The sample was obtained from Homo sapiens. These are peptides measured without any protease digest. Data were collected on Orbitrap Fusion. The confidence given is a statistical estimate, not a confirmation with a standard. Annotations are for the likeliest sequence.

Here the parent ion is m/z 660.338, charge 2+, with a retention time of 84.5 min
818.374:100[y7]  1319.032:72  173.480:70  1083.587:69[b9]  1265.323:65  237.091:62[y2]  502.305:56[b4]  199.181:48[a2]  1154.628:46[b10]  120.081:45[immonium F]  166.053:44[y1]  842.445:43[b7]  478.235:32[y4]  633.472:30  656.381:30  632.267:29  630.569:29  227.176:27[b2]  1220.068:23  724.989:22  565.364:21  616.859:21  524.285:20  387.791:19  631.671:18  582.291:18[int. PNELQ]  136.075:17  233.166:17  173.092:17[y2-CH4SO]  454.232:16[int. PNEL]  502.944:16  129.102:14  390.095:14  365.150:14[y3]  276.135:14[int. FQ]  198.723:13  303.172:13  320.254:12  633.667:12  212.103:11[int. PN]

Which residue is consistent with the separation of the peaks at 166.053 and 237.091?
Gap of 71.038 observed, consistent with residue mass 71.037 for alanine (A).

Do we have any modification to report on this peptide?
Yes, the following: oxidation on M11.

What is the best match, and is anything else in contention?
{"LLFQPNELQAM[+15.9949]": 0.99}

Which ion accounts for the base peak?
The peak at m/z 818.374 is assigned to y7, which represents the last 7 residues (PNELQAM), charge 1+.

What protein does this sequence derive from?
Probable E3 ubiquitin-protein ligase HERC4 (HERC4, Q5GLZ8), residues 930 to 940.

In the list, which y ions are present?
y1, y2, y3, y4 and y7.